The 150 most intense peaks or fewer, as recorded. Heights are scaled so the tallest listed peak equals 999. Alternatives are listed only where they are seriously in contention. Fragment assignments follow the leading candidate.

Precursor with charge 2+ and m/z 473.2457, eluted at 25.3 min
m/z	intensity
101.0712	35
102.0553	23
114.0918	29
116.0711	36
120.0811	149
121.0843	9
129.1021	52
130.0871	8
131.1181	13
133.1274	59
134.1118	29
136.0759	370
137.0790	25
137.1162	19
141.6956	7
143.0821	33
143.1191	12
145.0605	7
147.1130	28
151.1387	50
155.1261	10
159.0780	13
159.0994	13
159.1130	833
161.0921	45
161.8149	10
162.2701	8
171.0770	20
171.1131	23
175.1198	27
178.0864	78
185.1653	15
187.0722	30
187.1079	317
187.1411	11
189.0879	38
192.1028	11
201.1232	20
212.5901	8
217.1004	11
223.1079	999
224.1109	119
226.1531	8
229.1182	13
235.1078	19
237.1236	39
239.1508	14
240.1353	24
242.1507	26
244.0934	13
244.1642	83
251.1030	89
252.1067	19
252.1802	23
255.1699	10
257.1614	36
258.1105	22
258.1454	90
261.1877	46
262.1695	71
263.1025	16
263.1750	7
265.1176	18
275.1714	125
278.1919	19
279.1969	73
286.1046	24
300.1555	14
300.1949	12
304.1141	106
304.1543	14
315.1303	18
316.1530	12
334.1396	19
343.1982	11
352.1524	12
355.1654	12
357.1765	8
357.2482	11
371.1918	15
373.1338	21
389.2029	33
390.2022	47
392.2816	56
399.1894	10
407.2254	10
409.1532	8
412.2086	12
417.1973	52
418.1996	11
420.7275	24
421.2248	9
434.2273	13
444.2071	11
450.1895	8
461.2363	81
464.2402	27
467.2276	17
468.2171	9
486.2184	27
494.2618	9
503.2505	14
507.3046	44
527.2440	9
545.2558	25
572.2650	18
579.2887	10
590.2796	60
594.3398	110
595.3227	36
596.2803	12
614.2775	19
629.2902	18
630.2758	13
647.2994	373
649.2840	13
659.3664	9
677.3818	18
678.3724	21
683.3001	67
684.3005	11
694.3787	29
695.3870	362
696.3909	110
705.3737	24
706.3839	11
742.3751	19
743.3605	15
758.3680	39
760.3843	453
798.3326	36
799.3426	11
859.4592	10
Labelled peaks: 101.0712 is Q immonium, 133.1274 is y1-H2O, 134.1118 is y1-NH3, 136.0759 is Y immonium, 137.0790 is Y immonium iso1, 151.1387 is y1, 223.1079 is a2, 224.1109 is a2 iso1, 251.1030 is b2, 252.1067 is b2 iso1, 261.1877 is y2-H2O, 262.1695 is y2-NH3, 263.1750 is y2-NH3 iso1, 279.1969 is y2, 286.1046 is internal-TSD-H2O, 304.1141 is internal-TSD, 316.1530 is internal-SDL, 334.1396 is b3-H2O, 352.1524 is b3, 357.1765 is internal-DLQ, 392.2816 is y3, 417.1973 is internal-TSDL, 418.1996 is internal-TSDL iso1, 420.7275 is y7-H2O++, 421.2248 is y7-H2O++ iso1, 444.2071 is internal-SDLQ, 464.2402 is prec-H2O++, 507.3046 is y4, 594.3398 is y5, 649.2840 is b6-H2O, 677.3818 is y6-H2O, 695.3870 is y6, 696.3909 is y6 iso1
Interpretation: SYTSDLQK[+4.0251]
Certainty: high
Runners-up: none in contention
Theoretical neutral mass: 944.4753 Da | Precursor error: +1.7 ppm | Matched intensity: 41% | Bonds covered: 6 of 7 | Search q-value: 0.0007 | Protein match: LIM domain only protein 7 (LMO7, Q8WWI1) | Organism: Homo sapiens | Measured neutral mass: 944.477 Da

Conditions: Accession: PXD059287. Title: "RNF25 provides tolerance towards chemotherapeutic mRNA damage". Organism(s): Homo sapiens. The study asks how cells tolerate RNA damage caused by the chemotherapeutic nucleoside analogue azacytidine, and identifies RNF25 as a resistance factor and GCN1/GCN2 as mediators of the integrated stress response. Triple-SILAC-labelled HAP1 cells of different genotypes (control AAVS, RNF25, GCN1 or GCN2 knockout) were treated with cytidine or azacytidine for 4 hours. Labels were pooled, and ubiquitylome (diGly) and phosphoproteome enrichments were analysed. SILAC HAP1 lysates (RIPA, 500 mM NaCl, sonication) pooled 1:1:1, acetone precipitated, trypsin digested; diGly antibody or TiO2 enrichment, SCX fractionation, StageTips; nanoLC C18 55 cm, DDA top15 HCD on Orbitrap. Sample conditions: strain: HAP1; material: cells; dose: 5 µM; time: 4 hours; extract: diGly (ubiquitin remnant) peptide enrichment. The digest was prepared with trypsin. The peptide ions were fragmented by HCD; the mass spectrometer was Q Exactive Plus.